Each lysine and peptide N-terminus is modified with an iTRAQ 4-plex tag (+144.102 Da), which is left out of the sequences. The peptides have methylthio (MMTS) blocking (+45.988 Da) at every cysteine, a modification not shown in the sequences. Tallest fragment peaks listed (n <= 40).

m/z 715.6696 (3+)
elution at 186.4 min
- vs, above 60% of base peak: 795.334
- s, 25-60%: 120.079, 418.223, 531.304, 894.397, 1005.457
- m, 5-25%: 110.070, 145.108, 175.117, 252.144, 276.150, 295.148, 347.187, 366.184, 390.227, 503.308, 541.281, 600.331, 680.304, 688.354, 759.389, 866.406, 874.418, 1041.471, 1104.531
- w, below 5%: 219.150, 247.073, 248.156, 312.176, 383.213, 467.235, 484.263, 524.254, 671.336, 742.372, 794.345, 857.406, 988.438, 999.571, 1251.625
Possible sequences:
1) MAALCDVFVMDAFGTAHR (99%)
Theoretical neutral mass: 2143.9797 Da
Explained intensity: 94%
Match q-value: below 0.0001
Stretches of unproven order: none
Annotated peaks: 795.334 b6, 418.223 b3, 531.304 b4, 894.397 b7, 120.079 imm(F), 1005.457 y9, 759.389 y7, 874.418 y8, 541.281 y5, 688.354 y6, 347.187 b2, 1104.531 y10, 110.070 imm(H), 680.304 b5, 295.148 y2-NH3, 390.227 a3, 175.117 y1, 276.150 b1, 1041.471 b8, 866.406 a7, 145.108 intact tag, 366.184 y3-NH3, 248.156 a1, 671.336 y6-NH3, 247.073 int MD, 857.406 y8-NH3, 312.176 y2, 383.213 y3, 484.263 y4, 988.438 y9-NH3, 524.254 y5-NH3, 742.372 y7-NH3, 467.235 y4-NH3

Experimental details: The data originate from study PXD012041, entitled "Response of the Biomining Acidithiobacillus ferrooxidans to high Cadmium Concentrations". Sample source (organism): Acidithiobacillus ferrooxidans ATCC 53993. Sample details: strain: ATCC 53993; material: cells; itraq mix: control (114), adapted to 100 mM CdSO4 (115), 60 min shock in 75 mM CdSO4 (116). The proteins underwent trypsin digestion. The data come from TripleTOF 5600.